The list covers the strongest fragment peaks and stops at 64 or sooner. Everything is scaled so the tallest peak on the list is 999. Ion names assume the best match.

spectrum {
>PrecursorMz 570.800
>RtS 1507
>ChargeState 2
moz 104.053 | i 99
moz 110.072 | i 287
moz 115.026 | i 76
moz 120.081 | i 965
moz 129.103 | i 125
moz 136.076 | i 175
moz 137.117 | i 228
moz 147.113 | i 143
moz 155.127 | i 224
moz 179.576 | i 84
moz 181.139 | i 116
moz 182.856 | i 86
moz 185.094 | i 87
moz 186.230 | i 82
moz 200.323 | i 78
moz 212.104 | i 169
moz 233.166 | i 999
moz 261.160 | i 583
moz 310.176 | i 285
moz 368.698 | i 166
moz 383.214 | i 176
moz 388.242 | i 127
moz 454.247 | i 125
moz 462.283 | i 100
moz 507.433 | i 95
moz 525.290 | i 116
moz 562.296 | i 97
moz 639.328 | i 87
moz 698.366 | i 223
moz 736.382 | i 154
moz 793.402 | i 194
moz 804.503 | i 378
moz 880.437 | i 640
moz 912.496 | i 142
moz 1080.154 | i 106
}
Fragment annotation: [(155.13, "y1"), (383.21, "y3"), (454.25, "y4"), (525.29, "y5"), (639.33, "y6"), (736.38, "y7"), (368.70, "y7^2"), (793.40, "y8"), (880.44, "y9"), (261.16, "b2"), (137.12, "y1-H2O"), (233.17, "a2"), (562.30, "parent-NH3^2"), (212.10, "int PN"), (120.08, "imm. F")]
Sequences that fit:
1. LFSGPNAANNK[+8.0142] [almost certain]
Mods: a heavy SILAC label on K11
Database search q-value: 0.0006
Precursor neutral mass: 1139.585 Da

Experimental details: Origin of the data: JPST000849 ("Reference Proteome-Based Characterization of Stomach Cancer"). This one is from Homo sapiens. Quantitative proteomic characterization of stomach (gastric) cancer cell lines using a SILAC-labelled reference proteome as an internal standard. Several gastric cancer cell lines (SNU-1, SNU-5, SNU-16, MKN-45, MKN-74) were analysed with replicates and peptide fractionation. The sample: strain: MKN-74; material: cells; health: stomach cancer; fraction: fraction 7. Digestion of the proteins employed trypsin. MS2 spectra: HCD, acquired on Q Exactive.